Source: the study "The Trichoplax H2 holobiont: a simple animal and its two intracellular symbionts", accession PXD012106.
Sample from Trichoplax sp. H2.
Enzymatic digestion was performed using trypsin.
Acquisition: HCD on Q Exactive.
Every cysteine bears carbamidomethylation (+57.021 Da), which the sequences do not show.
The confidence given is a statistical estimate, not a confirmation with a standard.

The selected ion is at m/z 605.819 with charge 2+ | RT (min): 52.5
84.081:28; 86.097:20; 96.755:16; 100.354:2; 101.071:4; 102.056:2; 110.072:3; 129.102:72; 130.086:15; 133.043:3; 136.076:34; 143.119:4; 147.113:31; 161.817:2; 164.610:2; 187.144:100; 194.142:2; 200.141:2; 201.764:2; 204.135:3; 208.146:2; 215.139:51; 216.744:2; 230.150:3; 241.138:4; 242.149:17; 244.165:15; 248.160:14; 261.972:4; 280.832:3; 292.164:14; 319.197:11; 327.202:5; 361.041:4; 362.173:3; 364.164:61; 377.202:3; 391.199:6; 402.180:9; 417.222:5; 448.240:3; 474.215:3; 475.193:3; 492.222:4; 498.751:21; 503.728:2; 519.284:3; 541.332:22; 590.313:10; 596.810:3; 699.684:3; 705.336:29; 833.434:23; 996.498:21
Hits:
1. TLYKDAAEATK | 99%
Molecular formula: C53H87N13O19; Calculated mass: 1209.6241 Da; Explained intensity: 69%; Backbone bonds with an ion: 8 of 10; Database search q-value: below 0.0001; From protein: Carbonic anhydrase (TRIADDRAFT_63940, B3RXW0); Residues: 121-131
Fragment ions: 84.081 K-NH3 immonium; 86.097 L/I immonium; 102.056 E immonium; 129.102 y1-H2O+; 130.086 y1-NH3+; 136.076 Y immonium; 147.113 y1+; 187.144 a2+; 215.139 b2+; 230.150 y2-H2O+; 248.160 y2+; 292.164 YK internal; 319.197 y3+; 417.222 y8++; 448.240 y4+; 498.751 y9++; 590.313 y6+; 596.810 precursor-H2O++; 705.336 y7+; 833.434 y8+; 996.498 y9+